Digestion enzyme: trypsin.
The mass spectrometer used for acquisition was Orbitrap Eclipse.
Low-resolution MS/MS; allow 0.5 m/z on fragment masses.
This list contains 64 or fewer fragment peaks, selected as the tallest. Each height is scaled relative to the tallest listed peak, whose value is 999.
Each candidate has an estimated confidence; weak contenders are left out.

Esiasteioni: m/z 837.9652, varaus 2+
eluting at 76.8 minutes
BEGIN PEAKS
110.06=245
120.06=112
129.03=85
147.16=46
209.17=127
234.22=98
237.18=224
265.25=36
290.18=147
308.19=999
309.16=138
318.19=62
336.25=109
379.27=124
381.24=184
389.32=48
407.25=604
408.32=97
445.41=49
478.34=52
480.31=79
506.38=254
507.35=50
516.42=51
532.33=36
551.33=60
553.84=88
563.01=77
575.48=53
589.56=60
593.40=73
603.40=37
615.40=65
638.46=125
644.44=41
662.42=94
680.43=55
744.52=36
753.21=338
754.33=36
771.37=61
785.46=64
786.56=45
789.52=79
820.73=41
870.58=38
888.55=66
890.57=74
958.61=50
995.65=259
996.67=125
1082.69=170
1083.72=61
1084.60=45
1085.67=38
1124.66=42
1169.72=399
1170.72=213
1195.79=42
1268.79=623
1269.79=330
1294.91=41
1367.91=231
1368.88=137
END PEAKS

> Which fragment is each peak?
[(147.16, "y1"), (234.22, "y2"), (381.24, "y3"), (480.31, "y4"), (551.33, "y5"), (638.46, "y6"), (785.46, "y7"), (995.65, "y9"), (1082.69, "y10"), (1169.72, "y11"), (1268.79, "y12"), (1367.91, "y13"), (753.21, "y14^2"), (308.19, "b3"), (407.25, "b4"), (506.38, "b5"), (593.40, "b6"), (680.43, "b7"), (890.57, "b9"), (1124.66, "b11"), (1195.79, "b12"), (1294.91, "b13"), (290.18, "b3-H2O"), (389.32, "b4-H2O"), (575.48, "b6-H2O"), (662.42, "b7-H2O"), (553.84, "b11-H2O^2"), (379.27, "a4"), (478.34, "a5"), (110.06, "imm H"), (120.06, "imm F"), (408.32, "b4+i"), (507.35, "b5+i"), (996.67, "y9+i"), (1083.72, "y10+i"), (1170.72, "y11+i"), (1269.79, "y12+i"), (1368.88, "y13+i")]

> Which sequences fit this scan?
AVHVVSSPLFSAVFSK - near certain, 99%

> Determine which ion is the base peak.
The ion at m/z 308.19 is b3, corresponding to the first 3 residues (AVH), charge 1+.

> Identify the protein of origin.
Myosin H (TGME49_243250, A0A125YQD4), residues 1462 to 1477.

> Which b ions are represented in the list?
b3, b4, b5, b6, b7, b9, b11, b12 and b13.

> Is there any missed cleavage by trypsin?
It has none.